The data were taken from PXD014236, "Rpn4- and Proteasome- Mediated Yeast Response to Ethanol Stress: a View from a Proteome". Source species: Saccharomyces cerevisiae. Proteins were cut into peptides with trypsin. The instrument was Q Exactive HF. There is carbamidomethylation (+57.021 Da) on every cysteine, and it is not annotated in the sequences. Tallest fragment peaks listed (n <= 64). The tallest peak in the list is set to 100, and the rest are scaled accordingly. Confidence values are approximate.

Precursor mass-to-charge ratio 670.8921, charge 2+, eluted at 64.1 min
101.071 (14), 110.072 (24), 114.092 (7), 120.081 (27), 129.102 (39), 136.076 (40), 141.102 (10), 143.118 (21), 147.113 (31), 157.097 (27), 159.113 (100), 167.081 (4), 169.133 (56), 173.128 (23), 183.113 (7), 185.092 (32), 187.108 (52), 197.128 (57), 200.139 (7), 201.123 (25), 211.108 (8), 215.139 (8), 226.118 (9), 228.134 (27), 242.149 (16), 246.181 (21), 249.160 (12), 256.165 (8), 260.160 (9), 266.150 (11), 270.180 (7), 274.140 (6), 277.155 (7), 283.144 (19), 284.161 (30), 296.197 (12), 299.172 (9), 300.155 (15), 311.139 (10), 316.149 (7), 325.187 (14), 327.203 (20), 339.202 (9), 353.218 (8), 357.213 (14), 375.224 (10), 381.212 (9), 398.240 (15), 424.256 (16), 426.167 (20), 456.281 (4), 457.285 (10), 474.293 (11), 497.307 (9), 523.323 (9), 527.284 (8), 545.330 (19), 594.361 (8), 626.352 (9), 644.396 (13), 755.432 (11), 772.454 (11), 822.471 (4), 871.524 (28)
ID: SVSPVVQVAVEVK
Reliability: 99%
Chemical formula: C60H105N15O19
Monoisotopic mass: 1339.7711 Da
Error: -1.1 ppm
Cleavages seen: 10 of 12
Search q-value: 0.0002
Precursor neutral mass: 1339.770 Da
Specificity: one end was not made by the enzyme
Peaks accounted for:
101.071 14 Imm-Q
110.072 24 unknown
114.092 7 unknown
120.081 27 unknown
129.102 39 y1-18
136.076 40 unknown
141.102 10 unknown
143.118 21 unknown
147.113 31 y1
157.097 27 unknown
159.113 100 a2
167.081 4 unknown
169.133 56 unknown
173.128 23 unknown
183.113 7 unknown
185.092 32 unknown
187.108 52 b2
197.128 57 unknown
200.139 7 unknown
201.123 25 unknown
211.108 8 unknown
215.139 8 unknown
226.118 9 unknown
228.134 27 unknown
242.149 16 unknown
246.181 21 y2
249.160 12 unknown
256.165 8 unknown
260.160 9 unknown
266.150 11 VSP-18 internal
270.180 7 VAV internal
274.140 6 b3
277.155 7 unknown
283.144 19 unknown
284.161 30 VSP internal
296.197 12 PVV internal
299.172 9 QVA internal
300.155 15 AVE internal
311.139 10 unknown
316.149 7 unknown
325.187 14 unknown
327.203 20 VVQ internal
339.202 9 unknown
353.218 8 unknown
357.213 14 y3-18
375.224 10 y3
381.212 9 unknown
398.240 15 VQVA internal
424.256 16 PVVQ internal
426.167 20 unknown
456.281 4 y4-18
457.285 10 unknown
474.293 11 y4
497.307 9 unknown
523.323 9 PVVQV internal
527.284 8 unknown
545.330 19 y5
594.361 8 PVVQVA internal
626.352 9 unknown
644.396 13 y6
755.432 11 y7-17
772.454 11 y7
822.471 4 unknown
871.524 28 y8